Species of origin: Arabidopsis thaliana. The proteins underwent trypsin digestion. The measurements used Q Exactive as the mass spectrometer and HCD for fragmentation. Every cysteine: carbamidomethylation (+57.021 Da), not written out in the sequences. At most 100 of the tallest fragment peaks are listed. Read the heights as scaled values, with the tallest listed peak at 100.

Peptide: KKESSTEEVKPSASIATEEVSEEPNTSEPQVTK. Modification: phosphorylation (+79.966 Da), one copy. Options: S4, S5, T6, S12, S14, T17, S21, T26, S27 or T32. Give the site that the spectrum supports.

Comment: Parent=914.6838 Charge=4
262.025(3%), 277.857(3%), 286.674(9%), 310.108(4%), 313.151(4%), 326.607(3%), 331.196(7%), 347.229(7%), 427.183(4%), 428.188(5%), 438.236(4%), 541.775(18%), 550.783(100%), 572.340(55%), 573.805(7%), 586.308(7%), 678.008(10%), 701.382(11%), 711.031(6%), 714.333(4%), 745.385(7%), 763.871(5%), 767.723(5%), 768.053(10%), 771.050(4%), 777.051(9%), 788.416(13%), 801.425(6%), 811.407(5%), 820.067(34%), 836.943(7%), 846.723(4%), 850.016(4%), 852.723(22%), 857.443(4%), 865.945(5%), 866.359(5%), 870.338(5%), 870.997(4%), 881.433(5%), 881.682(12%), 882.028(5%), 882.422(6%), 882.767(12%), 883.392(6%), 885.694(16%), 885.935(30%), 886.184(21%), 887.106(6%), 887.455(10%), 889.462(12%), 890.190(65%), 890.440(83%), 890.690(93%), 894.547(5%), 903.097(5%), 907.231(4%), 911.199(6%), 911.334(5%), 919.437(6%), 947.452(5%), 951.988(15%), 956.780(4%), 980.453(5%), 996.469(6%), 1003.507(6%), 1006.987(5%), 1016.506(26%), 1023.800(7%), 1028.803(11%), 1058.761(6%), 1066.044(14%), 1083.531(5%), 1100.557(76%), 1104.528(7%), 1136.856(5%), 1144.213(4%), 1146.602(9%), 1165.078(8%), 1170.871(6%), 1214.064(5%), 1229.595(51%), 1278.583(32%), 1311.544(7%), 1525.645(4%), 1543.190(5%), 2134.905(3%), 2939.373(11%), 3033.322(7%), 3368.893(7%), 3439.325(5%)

S21, not T17, is consistent with b(18)++ at 951.988, b(19)++ at 1016.506 and b(20)++ at 1066.044. The site that agrees with y(10)++ at 550.783, b(23)+++ at 852.723 and b(23)++ at 1278.583 is S21 and not T26. The evidence from y(10)++ at 550.783, b(23)+++ at 852.723 and b(23)++ at 1278.583 fits S21 and not S27. The modification sits at S21, so the peptide is KKESSTEEVKPSASIATEEVS[+79.9663]EEPNTSEPQVTK.

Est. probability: 99%
Peak identities:
y(3): 347.229
y(5): 572.340
y(5)++: 286.674
y(6): 701.382
y(7): 788.416
y(8): 889.462
y(9): 1003.507
y(10): 1100.557
y(10)++: 550.783
y(11): 1229.595
y(13): 1525.645
b(8): 919.437
b(10): 1146.602
b(10)++: 573.805
b(15)++: 801.425
b(16)++: 836.943
b(18)++: 951.988
b(19)++: 1016.506
b(19)+++: 678.008
b(20)++: 1066.044
b(20)+++: 711.031
b(22)++: 1214.064
b(23)++: 1278.583
b(23)+++: 852.723
b(26)+++: 956.780
b(28)+++: 1028.803
b(31)+++: 1136.856
y(10)-NH3: 1083.531
y(10)-H2O++: 541.775
y(13)-H3PO4++: 714.333
y(14)-H3PO4++: 763.871
b(22)-H3PO4++: 1165.078
prec-H3PO4++++: 890.190
internal PNT: 313.151
prec-H3PO4++++ isotope: 890.440
prec-H3PO4++++ 2nd isotope: 890.690